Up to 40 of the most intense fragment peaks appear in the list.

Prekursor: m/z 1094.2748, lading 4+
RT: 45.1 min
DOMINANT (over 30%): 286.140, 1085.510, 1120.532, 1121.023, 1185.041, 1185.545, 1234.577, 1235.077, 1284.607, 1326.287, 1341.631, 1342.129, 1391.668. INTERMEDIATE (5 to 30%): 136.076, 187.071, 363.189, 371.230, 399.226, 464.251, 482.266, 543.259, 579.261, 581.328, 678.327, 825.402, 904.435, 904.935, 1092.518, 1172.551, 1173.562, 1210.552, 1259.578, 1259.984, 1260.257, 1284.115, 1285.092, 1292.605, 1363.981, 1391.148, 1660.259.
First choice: EGVITVEEAKGTDTYVDVVEGMQFDRGYLSPYFVTDSEK, strong
Mods: none
Elemental formula: C194H293N45O68S
Theoretical neutral mass: 4373.0573 Da
Matched intensity: 68%
Protein: Chaperonin GroEL (groEL, F0RCC5)
Location: 172-210
Precursor neutral mass: 4373.070 Da
Stretches of unproven order: E1-G2, T5-Y15, G21-L29, P31-Y32, T35-D36, S37-K39
Fragment matches: 363.189 [y3 +SEK], 579.261 [y5 +TD], 678.327 [y6 +V], 825.402 [y7 +F], 1085.510 [y9 +PY], 543.259 [y9++], 1172.551 [y10 +S], 1120.532 [y19++], 1185.041 [y20++ +E], 1234.577 [y21++ +V], 1284.115 [y22++ +V], 1341.631 [y23++ +D], 1391.148 [y24++ +V], 187.071 [b2 +EG], 286.140 [b3 +V], 399.226 [b4 +I], 904.435 [b17++], 482.266 [b5-H2O], 581.328 [b6-H2O], 371.230 [a4], 136.076 [Y immonium], 904.935 [b17++ isotope], 1185.545 [y20++ isotope], 1235.077 [y21++ isotope], 1284.607 [y22++ isotope], 1342.129 [y23++ isotope]

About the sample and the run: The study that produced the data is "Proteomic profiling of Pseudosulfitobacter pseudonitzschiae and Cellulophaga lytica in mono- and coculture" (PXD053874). Species listed for the study: Cellulophaga lytica and Pseudosulfitobacter pseudonitzschiae. Recorded for this sample: material: cells from agar colonies; medium: RMAR agar (1.2% agar). enzyme=trypsin. Mass spectrometer: Orbitrap Exploris 480. Fragmentation method: HCD.